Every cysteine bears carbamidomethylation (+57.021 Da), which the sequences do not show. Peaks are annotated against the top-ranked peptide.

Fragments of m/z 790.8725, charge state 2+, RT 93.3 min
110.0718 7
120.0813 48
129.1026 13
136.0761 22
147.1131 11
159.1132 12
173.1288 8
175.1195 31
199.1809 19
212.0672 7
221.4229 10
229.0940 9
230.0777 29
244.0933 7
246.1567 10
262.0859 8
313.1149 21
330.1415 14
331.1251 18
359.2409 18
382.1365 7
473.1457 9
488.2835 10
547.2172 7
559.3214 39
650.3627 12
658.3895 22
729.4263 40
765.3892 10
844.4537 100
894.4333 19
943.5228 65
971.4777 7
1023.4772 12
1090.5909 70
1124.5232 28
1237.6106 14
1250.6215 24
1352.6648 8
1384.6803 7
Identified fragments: y1 at 175.1195, y2 at 246.1567, y3 at 359.2409, y4 at 488.2835, y5 at 559.3214, y6 at 658.3895, y7 at 729.4263, y8 at 844.4537, y9 at 943.5228, y10 at 1090.5909, y11 at 1250.6215, b2 at 230.0777, b3 at 331.1251, b2-H2O at 212.0672, b3-H2O at 313.1149, b4-H2O at 473.1457, TC internal at 262.0859, imm F at 120.0813
Possible peptides:
1. N(deam)NTCFVDAVAELAR (confidence 60%)
2. NN(deam)TCFVDAVAELAR (confidence 40%)
Localization is not certain.
Organism: Homo sapiens
Neutral mass: 1579.730 Da

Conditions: Species of origin: Homo sapiens. The sample: material: bladder tissue; method: LC-MS/MS, Q Exactive HF. Digestion protease: trypsin. Which fragmentation method? HCD.